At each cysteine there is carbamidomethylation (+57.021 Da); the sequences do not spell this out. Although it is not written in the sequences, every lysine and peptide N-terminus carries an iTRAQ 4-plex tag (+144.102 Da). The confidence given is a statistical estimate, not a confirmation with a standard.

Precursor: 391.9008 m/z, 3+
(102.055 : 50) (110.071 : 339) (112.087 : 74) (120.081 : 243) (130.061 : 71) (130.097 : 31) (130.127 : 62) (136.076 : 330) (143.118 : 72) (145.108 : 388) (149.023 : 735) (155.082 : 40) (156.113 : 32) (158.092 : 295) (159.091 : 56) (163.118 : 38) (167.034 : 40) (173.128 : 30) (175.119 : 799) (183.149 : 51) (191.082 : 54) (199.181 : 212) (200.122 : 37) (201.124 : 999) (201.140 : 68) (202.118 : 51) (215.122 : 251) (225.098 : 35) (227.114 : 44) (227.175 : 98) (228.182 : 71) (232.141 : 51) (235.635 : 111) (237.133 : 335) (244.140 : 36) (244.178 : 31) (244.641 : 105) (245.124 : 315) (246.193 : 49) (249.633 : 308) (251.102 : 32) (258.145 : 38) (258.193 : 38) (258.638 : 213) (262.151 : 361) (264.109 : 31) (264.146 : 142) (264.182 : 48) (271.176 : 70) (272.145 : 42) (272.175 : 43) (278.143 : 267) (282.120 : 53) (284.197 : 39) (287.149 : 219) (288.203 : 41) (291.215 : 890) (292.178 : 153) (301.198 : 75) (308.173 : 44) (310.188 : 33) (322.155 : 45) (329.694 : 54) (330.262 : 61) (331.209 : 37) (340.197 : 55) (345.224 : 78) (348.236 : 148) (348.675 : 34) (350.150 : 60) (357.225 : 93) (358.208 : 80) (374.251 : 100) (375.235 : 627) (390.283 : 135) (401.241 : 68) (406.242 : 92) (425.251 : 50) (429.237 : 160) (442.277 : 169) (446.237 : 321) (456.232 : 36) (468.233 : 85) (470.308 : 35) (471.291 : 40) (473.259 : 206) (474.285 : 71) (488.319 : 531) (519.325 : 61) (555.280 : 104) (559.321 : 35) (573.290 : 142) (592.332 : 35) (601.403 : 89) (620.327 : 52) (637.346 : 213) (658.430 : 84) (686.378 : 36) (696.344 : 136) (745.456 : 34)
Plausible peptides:
1. FHSGLLLSR - firm
Mods: only the fixed ones
Elemental formula: C51[13C]3H88N15[15N]O13
Share of listed intensity explained: 55%
Backbone bonds with an ion: 8 of 8
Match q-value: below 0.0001
Stretches of unproven order: none
Annotation: 110.071 is Imm-H; 112.087 is Imm-R-NH3; 120.081 is Imm-F; 145.108 is whole tag; 158.092 is y1-NH3; 173.128 is LS-CO internal; 175.119 is y1; 199.181 is LL-CO internal; 201.124 is LS internal; 215.122 is b2^2; 225.098 is HS internal; 227.175 is LL internal; 244.140 is y2-H2O; 245.124 is y2-NH3; 249.633 is b3-H2O^2; 258.145 is SGL internal; 258.638 is b3^2; 262.151 is y2; 264.109 is HSG-H2O internal; 264.182 is a1; 278.143 is b4-H2O^2; 282.120 is HSG internal; 284.197 is GLL internal; 287.149 is b4^2; 292.178 is b1; 357.225 is y3-H2O; 358.208 is y3-NH3; 375.235 is y3; 401.241 is a2; 429.237 is b2; 470.308 is y4-H2O; 471.291 is y4-NH3; 488.319 is y4; 555.280 is b4-H2O; 573.290 is b4; 601.403 is y5; 658.430 is y6; 686.378 is b5; 745.456 is y7

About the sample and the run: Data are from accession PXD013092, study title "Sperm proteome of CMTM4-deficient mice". The sample analysed here came from Mus musculus. The sample: material: sperm; itraq mix: Cmtm4 knockout and wild type. The protease used was trypsin. Spectra were acquired on Q Exactive.